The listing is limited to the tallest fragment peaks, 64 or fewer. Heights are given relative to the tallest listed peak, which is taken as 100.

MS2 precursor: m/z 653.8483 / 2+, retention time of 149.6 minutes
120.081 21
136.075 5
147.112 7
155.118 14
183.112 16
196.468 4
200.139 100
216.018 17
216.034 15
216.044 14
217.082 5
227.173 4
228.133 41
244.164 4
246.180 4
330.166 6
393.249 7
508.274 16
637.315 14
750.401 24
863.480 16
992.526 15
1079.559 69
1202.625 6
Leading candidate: NLSEILEDFVK
Est. probability: 99%
Modified residues: none; Mass error: +0.3 ppm; Cleavages seen: 9 of 10; Protein match: Response regulator receiver domain protein (NAMH_1299, B9L5Q4); Residues: 24-34; Neutral mass: 1305.682 Da
Fragment assignments: 147.112 (y1); 246.180 (y2); 393.249 (y3); 508.274 (y4); 637.315 (y5); 750.401 (y6); 863.480 (y7); 992.526 (y8); 1079.559 (y9); 228.133 (b2); 200.139 (a2); 217.082 (internal-SE); 227.173 (internal-IL); 330.166 (internal-LSE); 120.081 (imm. F)

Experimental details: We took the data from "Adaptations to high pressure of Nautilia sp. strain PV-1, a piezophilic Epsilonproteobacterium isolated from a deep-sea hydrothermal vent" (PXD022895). Derived from Nautilia sp. PV-1. Sample details: strain: PV-1; material: cells; genome: NZ_CP026530. The protease here was trypsin. Instrument = Q Exactive HF.